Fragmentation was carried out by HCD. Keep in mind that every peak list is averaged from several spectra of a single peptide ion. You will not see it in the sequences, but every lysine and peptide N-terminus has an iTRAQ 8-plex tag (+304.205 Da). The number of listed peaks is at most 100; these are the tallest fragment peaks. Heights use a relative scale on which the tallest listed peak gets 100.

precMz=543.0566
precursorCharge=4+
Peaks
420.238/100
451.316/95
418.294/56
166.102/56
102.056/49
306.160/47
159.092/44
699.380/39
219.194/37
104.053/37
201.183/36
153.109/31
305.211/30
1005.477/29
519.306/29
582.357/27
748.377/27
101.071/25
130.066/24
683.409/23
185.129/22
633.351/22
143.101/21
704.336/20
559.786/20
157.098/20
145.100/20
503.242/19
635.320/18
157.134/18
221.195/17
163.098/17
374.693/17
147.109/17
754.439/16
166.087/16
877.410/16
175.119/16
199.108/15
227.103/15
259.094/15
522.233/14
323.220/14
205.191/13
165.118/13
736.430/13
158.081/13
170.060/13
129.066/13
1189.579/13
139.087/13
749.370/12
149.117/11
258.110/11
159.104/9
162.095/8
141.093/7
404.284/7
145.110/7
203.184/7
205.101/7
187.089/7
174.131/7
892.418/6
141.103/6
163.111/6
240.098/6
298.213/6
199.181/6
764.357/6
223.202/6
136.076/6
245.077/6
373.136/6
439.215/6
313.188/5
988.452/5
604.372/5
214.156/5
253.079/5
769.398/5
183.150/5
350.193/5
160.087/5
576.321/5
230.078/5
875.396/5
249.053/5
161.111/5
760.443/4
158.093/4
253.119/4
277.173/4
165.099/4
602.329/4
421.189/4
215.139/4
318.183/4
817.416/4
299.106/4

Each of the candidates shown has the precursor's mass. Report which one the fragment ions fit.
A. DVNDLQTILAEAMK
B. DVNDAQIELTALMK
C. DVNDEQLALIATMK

C, which is DVNDEQLALIATMK. b and y ion matches: 6 for A, 7 for B and 11 for C.

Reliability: 0.99
Explained peaks:
imm. Q: 101.071
imm. E: 102.056
imm. M: 104.053
int(LAL): 298.213
intact tag: 305.211
int(QLA): 313.188
int(DEQ): 373.136
b1: 420.238
y1: 451.316
b2: 519.306
y2: 582.357
b3: 633.351
y3: 683.409
y4-H2O: 736.430
b4: 748.377
b4+i: 749.370
y4: 754.439
b5: 877.410
b6-NH3: 988.452
b6: 1005.477
b8: 1189.579